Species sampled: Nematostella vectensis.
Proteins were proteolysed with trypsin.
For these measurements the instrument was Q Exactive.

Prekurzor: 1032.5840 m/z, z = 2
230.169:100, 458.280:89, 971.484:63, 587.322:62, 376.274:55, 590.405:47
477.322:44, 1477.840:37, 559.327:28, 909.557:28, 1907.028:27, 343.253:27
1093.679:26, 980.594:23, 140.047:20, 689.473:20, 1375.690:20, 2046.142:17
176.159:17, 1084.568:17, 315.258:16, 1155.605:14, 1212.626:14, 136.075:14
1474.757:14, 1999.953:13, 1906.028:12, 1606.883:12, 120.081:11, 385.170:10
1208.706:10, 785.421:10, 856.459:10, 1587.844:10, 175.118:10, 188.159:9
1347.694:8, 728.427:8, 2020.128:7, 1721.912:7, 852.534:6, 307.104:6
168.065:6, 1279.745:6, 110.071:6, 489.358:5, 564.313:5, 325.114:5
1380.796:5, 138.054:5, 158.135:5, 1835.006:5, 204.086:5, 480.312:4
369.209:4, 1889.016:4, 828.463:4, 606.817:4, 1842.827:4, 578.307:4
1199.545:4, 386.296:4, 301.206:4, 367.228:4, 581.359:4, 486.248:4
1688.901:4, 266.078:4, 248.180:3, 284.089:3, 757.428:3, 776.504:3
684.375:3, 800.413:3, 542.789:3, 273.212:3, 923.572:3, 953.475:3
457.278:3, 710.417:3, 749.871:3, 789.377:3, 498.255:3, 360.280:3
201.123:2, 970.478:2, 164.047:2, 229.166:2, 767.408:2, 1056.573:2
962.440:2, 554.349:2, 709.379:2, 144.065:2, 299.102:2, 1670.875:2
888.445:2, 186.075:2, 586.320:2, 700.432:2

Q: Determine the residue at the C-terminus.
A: K, that is, lysine.

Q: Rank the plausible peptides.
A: (tmt)-LDEPTADIAGYVLTK(tmt)
Confidence in the match: high, 99%

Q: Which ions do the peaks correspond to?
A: 136.075 = immonium Y | 230.169 = tag ion | 315.258 = a1 | 343.253 = b1 | 376.274 = y1 | 385.170 = internal PTAD | 458.280 = b2 | 477.322 = y2 | 498.255 = internal PTADI | 559.327 = a3 | 587.322 = b3 | 590.405 = y3 | 684.375 = b4 | 689.473 = y4 | 757.428 = a5 | 767.408 = b5-H2O | 785.421 = b5 | 828.463 = a6 | 852.534 = y5 | 856.459 = b6 | 909.557 = y6 | 953.475 = b7-H2O | 971.484 = b7 | 980.594 = y7 | 1056.573 = a8 | 1084.568 = b8 | 1093.679 = y8 | 1155.605 = b9 | 1208.706 = y9 | 1212.626 = b10 | 1279.745 = y10 | 1347.694 = a11 | 1375.690 = b11 | 1380.796 = y11 | 1474.757 = b12 | 1477.840 = y12 | 1587.844 = b13 | 1606.883 = y13 | 1670.875 = b14-H2O | 1688.901 = b14 | 1721.912 = y14

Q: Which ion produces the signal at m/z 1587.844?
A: The m/z 1587.844 peak is b13, meaning the first 13 residues (LDEPTADIAGYVL), charge 1+.

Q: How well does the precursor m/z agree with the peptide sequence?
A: The m/z calculates to 1032.5851, so the error is -1.1 ppm.

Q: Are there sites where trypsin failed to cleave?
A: Missed cleavages: none.

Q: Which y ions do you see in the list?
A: y1, y2, y3, y4, y5, y6, y7, y8, y9, y10, y11, y12, y13 and y14.